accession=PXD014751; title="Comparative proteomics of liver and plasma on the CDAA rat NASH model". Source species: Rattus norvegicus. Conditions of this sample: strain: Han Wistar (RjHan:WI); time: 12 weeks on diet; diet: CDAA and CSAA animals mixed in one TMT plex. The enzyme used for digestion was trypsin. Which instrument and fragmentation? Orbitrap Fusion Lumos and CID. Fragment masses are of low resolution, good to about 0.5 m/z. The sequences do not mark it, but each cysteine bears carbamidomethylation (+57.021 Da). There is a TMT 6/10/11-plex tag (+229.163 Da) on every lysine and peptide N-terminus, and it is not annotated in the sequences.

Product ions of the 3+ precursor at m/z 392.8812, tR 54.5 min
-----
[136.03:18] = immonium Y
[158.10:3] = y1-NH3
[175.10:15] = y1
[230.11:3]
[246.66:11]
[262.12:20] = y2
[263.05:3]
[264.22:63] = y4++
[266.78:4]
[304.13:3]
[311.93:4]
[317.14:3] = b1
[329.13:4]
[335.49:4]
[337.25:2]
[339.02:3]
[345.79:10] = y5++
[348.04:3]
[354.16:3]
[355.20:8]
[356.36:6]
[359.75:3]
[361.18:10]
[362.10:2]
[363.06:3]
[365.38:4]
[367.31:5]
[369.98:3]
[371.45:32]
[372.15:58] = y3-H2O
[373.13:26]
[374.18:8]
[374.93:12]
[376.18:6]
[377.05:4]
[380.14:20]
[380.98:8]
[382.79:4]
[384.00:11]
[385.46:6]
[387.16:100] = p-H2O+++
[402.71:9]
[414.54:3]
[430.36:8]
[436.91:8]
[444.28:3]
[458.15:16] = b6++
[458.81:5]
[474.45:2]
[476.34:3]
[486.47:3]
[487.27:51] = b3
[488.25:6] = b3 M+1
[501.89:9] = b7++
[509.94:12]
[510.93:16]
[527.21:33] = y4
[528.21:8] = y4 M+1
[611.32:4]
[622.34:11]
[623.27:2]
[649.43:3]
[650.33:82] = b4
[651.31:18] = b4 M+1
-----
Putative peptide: SLGYHQSR
Chance of being right: 0.99
Alternative assignments: n/a
Formula: C48[13C]4H82N15[15N]O15
Calculated monoisotopic mass: 1175.6250 Da
Error: -2.7 ppm
Bond coverage: 5 of 7
Cleavage: one end was not made by the enzyme
Stretches of unproven order: L2-G3, H5-Q6